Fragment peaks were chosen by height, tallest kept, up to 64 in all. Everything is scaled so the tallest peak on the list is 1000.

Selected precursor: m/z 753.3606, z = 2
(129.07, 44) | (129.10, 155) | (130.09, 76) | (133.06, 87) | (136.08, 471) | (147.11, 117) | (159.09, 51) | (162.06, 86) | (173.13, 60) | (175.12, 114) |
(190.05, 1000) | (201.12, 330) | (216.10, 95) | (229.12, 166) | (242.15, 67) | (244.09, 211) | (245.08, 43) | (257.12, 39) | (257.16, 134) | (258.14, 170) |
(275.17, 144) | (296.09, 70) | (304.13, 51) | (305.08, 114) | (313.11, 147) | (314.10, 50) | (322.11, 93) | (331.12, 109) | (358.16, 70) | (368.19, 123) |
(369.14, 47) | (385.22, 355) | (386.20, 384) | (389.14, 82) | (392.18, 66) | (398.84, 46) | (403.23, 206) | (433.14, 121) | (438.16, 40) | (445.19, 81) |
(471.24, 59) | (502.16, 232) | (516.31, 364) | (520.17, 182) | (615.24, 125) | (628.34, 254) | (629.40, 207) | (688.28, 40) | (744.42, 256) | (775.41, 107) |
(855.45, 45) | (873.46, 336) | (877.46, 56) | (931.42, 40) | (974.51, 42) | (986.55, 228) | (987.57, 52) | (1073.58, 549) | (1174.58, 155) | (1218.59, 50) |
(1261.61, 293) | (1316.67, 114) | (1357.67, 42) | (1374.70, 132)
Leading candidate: (ac)-M(ox)DQSLEDIIQQK (prob. 0.99)
Elemental formula: C62H104N16O25S
Explained intensity: 73%
Bonds covered: 11 of 11
Measured neutral mass: 1504.707 Da
Assigned peaks: 147.11 is y1+ | 275.17 is y2+ | 403.23 is y3+ | 516.31 is y4+ | 629.40 is y5+ | 744.42 is y6+ | 873.46 is y7+ | 986.55 is y8+ | 1073.58 is y9+ | 1316.67 is y11+ | 190.05 is b1+ | 305.08 is b2+ | 433.14 is b3+ | 520.17 is b4+ | 129.10 is y1-H2O+ | 130.09 is y1-NH3+ | 257.16 is y2-H2O+ | 258.14 is y2-NH3+ | 385.22 is y3-H2O+ | 386.20 is y3-NH3+ | 855.45 is y7-H2O+ | 369.14 is b3-CH4SO+ | 502.16 is b4-H2O+ | 615.24 is b5-H2O+ | 162.06 is a1+ | 173.13 is internal-SL-CO | 201.12 is internal-SL | 216.10 is internal-QS | 229.12 is internal-DI | 242.15 is internal-IQ | 244.09 is internal-DQ | 245.08 is internal-ED | 257.12 is internal-QQ | 313.11 is internal-DQS-H2O | 331.12 is internal-DQS | 358.16 is internal-LED | 445.19 is internal-SLED | 471.24 is internal-LEDI

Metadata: Sample source (organism): Schistosoma mansoni. Sample details: material: esophageal fragment of adult worm; time: adult, 45 days after mouse infection. Enzyme used for proteolysis: trypsin. Run on Q Exactive HF.